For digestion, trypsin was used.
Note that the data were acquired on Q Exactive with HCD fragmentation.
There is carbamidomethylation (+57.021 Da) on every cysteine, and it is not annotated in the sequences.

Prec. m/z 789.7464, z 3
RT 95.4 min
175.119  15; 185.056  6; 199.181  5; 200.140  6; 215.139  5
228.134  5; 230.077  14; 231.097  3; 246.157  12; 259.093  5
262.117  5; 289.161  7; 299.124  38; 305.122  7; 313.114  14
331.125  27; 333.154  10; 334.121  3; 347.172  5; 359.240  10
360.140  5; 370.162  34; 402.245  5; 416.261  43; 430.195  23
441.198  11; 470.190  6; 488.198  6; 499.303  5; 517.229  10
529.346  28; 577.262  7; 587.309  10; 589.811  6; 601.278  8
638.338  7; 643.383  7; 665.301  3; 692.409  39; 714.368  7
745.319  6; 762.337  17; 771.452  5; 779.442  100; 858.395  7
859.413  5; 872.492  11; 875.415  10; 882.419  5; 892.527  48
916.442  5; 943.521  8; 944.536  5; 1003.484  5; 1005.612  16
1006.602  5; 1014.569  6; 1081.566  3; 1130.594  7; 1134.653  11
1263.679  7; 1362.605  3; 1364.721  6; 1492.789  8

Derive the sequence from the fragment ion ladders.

The 3+ precursor ion, m/z 789.7464, has neutral mass 2366.217 Da.

y series | from C-terminus | start H2O + H+ (19.018):
y1 175.119: +156.101 = R
y2 246.157: +71.038 = A
y3 359.240: +113.083 = L/I
y4 416.261: +57.021 = G
y5 529.346: +113.085 = L/I
y6 692.409: +163.063 = Y
y7 779.442: +87.033 = S
y8 892.527: +113.085 = L/I
y9 1005.612: +113.085 = L/I
y10 1134.653: +129.041 = E
y11 1263.679: +129.026 = E
y? 1492.789: +229.110 = a gap (could be Q + T, in either order)
Difference between MH+ and the last y ion: 874.44 = a gap of unknown composition

The b series goes from the N-terminus, and its starting value is a proton (1.007):
b? 331.125: +330.118 = a gap of unknown composition
b? 430.195: +99.070 = V
b? 577.262: +147.067 = F
b? 762.337: +185.075 = a gap (could be A + N, or G + Q, in either order)
b? 875.415: +113.078 = L/I
b? 1003.484: +128.069 = a gap (could be Q, or A + G, in either order)
b? 1362.605: +359.121 = a gap of unknown composition

From b 1003.484, y 1263.679 and the neutral mass: 101.07 = T

Putting the steps together: <330.118>VF<185.075>L<128.069>TEELLSYLGLAR. This is not a full sequence. L = Leu or Ile.

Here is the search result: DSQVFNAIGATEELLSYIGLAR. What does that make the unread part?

Gap 330.118 -> DSQ (330.118)
Gap 185.075 -> NA (185.080)
Gap 128.069 -> GA (128.059)
Whole peptide: calculated 2366.212 Da, measured 2366.217.

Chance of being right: 99%
Fragment ions: {"y7+": 779.44, "y8+": 892.53, "y4+": 416.26, "y6+": 692.41, "y5+": 529.35, "b3+": 331.13, "b4+": 430.20, "b7+": 762.34, "y9+": 1005.61, "y1+": 175.12, "b3-H2O+": 313.11, "y2+": 246.16, "y10+": 1134.65, "b8+": 875.42, "y3+": 359.24, "internal FNA": 333.15, "y14+": 1492.79, "b8-NH3+": 858.40, "y11+": 1263.68, "b5+": 577.26, "b7-NH3+": 745.32, "internal QV-CO": 200.14, "b2-H2O+": 185.06, "b10+": 1003.48, "internal TEE": 360.14, "internal EE": 259.09, "internal QV": 228.13, "internal FN": 262.12, "internal TE": 231.10, "b13+": 1362.61}